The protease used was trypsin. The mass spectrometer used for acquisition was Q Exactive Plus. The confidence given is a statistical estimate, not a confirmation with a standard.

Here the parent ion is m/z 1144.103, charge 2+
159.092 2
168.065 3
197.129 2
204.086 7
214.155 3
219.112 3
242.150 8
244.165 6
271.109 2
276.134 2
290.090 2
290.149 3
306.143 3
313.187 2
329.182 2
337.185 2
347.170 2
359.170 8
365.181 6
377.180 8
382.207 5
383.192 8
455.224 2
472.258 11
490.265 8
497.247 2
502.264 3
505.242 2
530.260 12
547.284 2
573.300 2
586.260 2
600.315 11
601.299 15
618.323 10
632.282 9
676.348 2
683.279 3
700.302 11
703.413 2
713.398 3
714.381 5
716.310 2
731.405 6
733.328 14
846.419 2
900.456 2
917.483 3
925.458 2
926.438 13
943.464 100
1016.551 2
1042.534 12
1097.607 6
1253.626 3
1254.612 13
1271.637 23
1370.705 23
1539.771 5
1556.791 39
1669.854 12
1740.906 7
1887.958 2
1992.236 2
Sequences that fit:
  QLSAFAIWVQTVPLTC[Carbamidomethyl]NNPK, confident
PTMs: carbamidomethylation on C16
Elemental formula: C104H163N27O29S
Theoretical neutral mass: 2286.1831 Da
Matched intensity: 87%
Backbone bonds with an ion: 15 of 19
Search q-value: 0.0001
Observed mass: 2286.191 Da
Residues whose order the peaks leave open: Q1-L2, Q10-T11, P19-K20
Peak assignments:
y8	943.464
y13	1556.791
y12	1370.705
y11	1271.637
b6-NH3	601.299
y6	733.328
y8-NH3	926.438
y11-NH3	1254.612
y14	1669.854
b5-NH3	530.260
y9	1042.534
int. PLTC[Carbamidomethyl]NN	700.302
b6-H2O	600.315
y4	472.258
b6	618.323
y5	632.282
int. SAFA	377.180
b4-NH3	383.192
b2	242.150
y15	1740.906
y2	244.165
b7	731.405
b4-H2O	382.207
y13-NH3	1539.771
b7-NH3	714.381
int. SAF	306.143
b8	917.483
int. AF	219.112
int. AFA	290.149
b7-H2O	713.398
y11-H2O	1253.626
a2	214.155
b8-NH3	900.456
b9	1016.551
y16	1887.958
W immonium	159.092
y7	846.419
b3	329.182
b5	547.284
y6-NH3	716.310
int. PLTC[Carbamidomethyl]N	586.260
y4-NH3	455.224
a7	703.413
y8-H2O	925.458
int. VP	197.129